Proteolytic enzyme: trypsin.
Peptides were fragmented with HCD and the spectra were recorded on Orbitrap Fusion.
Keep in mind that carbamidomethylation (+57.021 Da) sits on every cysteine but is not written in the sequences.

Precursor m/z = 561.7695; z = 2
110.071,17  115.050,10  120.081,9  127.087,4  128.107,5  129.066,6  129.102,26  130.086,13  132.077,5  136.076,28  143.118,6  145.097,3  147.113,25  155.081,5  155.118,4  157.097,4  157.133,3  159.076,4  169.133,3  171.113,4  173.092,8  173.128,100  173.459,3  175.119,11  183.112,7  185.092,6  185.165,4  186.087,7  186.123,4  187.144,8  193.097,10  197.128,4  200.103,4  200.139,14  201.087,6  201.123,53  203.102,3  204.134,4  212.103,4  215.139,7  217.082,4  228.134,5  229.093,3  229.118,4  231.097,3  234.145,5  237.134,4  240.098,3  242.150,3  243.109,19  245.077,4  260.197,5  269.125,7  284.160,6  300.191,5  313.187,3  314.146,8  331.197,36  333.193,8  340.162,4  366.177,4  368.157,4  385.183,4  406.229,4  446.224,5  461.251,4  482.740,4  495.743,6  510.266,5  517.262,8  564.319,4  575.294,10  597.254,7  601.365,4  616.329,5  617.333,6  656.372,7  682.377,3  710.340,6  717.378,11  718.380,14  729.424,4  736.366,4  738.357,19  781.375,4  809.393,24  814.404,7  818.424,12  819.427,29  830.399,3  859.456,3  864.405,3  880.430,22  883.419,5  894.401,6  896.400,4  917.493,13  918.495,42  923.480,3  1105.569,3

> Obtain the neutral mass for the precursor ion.
The expression (m/z − 1.00728) × 2 evaluates to 1121.524 Da.

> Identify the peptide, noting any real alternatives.
* GGQAAYNQWK (almost certain, 99%)

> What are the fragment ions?
147.113 (y1 +K), 333.193 (y2 +W), 461.251 (y3 +Q), 575.294 (y4 +N), 738.357 (y5 +Y), 809.393 (y6 +A), 880.430 (y7 +A), 115.050 (b2 +GG), 243.109 (b3 +Q), 314.146 (b4 +A), 385.183 (b5 +A), 129.102 (y1-H2O), 130.086 (y1-NH3), 368.157 (b5-NH3), 136.076 (imm(Y))